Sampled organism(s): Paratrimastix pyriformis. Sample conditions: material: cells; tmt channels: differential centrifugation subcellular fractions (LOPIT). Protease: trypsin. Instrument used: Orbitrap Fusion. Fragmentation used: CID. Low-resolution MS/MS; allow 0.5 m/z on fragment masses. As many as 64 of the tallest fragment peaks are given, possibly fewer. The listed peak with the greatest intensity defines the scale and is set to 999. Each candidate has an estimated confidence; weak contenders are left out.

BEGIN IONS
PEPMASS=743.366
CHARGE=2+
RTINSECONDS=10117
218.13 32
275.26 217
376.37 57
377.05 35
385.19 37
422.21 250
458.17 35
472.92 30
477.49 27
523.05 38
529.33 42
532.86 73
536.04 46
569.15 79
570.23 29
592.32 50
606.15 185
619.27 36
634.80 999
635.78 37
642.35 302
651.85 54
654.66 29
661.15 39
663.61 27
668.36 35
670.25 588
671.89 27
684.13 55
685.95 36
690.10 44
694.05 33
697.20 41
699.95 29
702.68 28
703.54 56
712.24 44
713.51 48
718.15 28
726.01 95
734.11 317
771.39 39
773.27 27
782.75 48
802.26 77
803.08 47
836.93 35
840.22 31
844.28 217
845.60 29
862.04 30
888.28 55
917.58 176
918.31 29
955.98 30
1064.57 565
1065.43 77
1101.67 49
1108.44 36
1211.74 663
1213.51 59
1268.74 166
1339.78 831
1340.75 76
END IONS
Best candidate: (+229.16)-IDAIC(+57.02)DFFGAQ
Confidence: high
Modifications: a TMT 6/10/11-plex tag on the N-terminus and carbamidomethylation on C5; Chemical formula: C64[13C]4H101N14[15N]O20S; Theoretical neutral mass: 1484.7173 Da; Intensity explained: 53%; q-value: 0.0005; From protein: Adenylate kinase (PAPYR_6951, A0ABQ8UE67); Position in protein: 23-33; Cleavage: one end was not made by the enzyme; Order not shown by the fragments: I1-D2, C5-D6
Interpreted peaks:
ion	m/z
b10	1339.78
b8	1211.74
b7	1064.57
prec-18^2+	734.11
b4	642.35
y4	422.21
y3	275.26
y7	844.28
b6	917.58
b9	1268.74
y5	569.15
b7 isotope	1065.43
b10 isotope	1340.75
b3	529.33
b2	458.17
y2	218.13
y5 isotope	570.23